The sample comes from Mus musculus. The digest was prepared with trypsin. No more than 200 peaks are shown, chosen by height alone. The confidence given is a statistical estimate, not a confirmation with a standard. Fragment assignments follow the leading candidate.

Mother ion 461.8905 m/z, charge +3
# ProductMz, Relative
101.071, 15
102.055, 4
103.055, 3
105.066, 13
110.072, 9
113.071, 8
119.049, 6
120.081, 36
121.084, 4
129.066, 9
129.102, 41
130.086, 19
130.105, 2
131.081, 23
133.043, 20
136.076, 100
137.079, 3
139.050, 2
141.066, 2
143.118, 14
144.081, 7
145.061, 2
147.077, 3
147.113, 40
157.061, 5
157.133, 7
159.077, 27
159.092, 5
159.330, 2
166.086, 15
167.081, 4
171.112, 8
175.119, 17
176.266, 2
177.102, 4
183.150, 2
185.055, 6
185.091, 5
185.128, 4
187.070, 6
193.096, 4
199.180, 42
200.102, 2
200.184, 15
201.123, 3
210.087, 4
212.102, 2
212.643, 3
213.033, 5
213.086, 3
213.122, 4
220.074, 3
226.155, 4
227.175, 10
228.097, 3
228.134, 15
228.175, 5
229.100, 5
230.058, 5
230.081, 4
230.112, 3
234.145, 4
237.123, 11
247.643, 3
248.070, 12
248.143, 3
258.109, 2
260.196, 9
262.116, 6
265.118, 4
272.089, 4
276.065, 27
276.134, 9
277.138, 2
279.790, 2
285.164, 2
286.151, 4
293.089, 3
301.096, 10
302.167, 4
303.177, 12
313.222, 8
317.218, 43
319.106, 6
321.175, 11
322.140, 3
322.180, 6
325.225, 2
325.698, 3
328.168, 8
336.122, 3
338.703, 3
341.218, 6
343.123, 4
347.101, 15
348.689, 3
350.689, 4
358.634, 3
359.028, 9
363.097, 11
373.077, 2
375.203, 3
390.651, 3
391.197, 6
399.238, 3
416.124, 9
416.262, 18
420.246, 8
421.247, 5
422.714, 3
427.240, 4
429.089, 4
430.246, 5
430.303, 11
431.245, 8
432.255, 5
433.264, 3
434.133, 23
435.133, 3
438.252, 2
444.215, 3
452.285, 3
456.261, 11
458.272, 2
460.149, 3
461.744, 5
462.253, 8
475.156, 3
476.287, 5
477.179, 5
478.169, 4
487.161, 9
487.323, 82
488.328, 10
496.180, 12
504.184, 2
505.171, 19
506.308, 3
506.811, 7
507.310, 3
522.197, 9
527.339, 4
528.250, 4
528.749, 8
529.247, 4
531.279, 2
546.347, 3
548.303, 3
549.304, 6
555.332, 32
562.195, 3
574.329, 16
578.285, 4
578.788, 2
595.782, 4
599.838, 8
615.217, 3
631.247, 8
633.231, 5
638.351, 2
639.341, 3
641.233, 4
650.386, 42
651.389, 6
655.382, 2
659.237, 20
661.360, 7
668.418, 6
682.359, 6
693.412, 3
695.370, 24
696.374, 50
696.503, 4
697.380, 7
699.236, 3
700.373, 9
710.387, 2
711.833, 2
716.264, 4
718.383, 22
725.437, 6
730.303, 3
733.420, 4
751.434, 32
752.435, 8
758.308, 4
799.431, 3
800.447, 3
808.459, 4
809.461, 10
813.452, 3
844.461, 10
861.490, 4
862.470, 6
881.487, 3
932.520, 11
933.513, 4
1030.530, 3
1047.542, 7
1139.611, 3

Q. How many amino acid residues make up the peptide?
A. 13 amino acid residues.

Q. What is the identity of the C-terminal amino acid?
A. That is lysine (K).

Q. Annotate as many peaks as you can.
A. 136.076: Y immonium, 487.323: y5, 317.218: y3, 650.386: y6, 129.102: y1-18, 147.113: y1, 751.434: y7, 159.077: b2, 131.081: a2, 434.133: b4, 133.043: C(cam) immonium, 505.171: b5, 130.086: y1-17, 101.071: Q immonium, 347.101: C[Carbamidomethyl]DA internal, 228.134: GIG internal, 363.097: SC[Carbamidomethyl]D internal, 932.520: y9-18, 430.303: y4, 301.096: b3-18, 488.328: y5 M+1, 260.196: y2, 487.161: b5-18, 416.124: b4-18, 431.245: y8-18^2, 752.435: y7 M+1, 1047.542: y10-18, 862.470: y8-17, 651.389: y6 M+1, 391.197: YGIG internal, 341.218: GIGL internal, 319.106: b3, 477.179: a5, 633.231: b6, 861.490: y8-18, 733.420: y7-18, 716.264: b7-18, 137.079: Y immonium M+1, 325.698: y6^2, 615.217: b6-18, 435.133: b4 M+1, 322.140: TYG internal, 141.066: b2-18, 130.105: y1-18 M+1

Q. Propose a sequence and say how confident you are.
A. ASC[Carbamidomethyl]DAQTYGIGLK (very strong)
Looks chimeric with: KPMVVLGSSALQR/3 at m/z 462.60, with 175.119: y1, 226.155: b2, 303.177: y2, 416.262: y3, 456.261: b4, 555.332: b5, 574.329: y5, 661.360: y6, 668.418: b6, 718.383: y7, 725.437: b7